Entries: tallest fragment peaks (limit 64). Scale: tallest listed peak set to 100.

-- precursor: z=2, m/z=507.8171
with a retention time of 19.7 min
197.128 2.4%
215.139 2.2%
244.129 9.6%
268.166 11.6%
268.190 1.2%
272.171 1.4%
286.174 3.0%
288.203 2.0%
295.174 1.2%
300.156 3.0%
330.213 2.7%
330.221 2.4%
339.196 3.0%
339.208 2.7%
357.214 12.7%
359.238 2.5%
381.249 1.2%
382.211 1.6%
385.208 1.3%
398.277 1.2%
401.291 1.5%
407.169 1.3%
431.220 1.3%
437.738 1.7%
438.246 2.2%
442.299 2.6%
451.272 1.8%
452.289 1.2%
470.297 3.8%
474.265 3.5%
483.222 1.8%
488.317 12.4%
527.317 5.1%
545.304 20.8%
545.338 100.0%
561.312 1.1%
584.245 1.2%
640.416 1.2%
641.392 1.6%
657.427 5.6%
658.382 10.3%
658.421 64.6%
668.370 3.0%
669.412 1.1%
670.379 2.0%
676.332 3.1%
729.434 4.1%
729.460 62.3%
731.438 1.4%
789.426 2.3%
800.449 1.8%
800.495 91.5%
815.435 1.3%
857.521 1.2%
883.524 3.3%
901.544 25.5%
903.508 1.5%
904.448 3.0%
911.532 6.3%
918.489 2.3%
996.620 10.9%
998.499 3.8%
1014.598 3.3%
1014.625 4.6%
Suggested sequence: LTAAIGSLLR - 0.99
Calculated monoisotopic mass: 1013.6233 Da | Matched intensity: 77% | Bond coverage: 8 of 9 | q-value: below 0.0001 | Taxon: Akkermansia muciniphila | Observed mass: 1013.620 Da | Residues the ladder does not order: L9-R10
Matched peaks: 545.338 (y5), 800.495 (y8), 658.421 (y6), 729.460 (y7), 901.544 (y9), 357.214 (b4), 488.317 (y4), 268.166 (b3-H2O), 244.129 (int(TAA)), 527.317 (b6), 1014.625 (p), 470.297 (b5), 883.524 (y9-H2O), 286.174 (b3), 339.208 (b4-H2O), 442.299 (a5), 197.128 (b2-H2O), 215.139 (b2), 288.203 (y2), 451.272 (y9(2+)), 641.392 (y6-NH3), 401.291 (y3), 640.416 (y6-H2O), 452.289 (b5-H2O)

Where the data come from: Sample origin: Akkermansia muciniphila ATCC BAA-835. Recorded for this sample: strain: ATCC BAA-835; treatment: monoculture; medium: BHI base medium; material: cell pellet; time: 24 h. The peptides come from proteins digested with trypsin. Instrument | timsTOF Pro.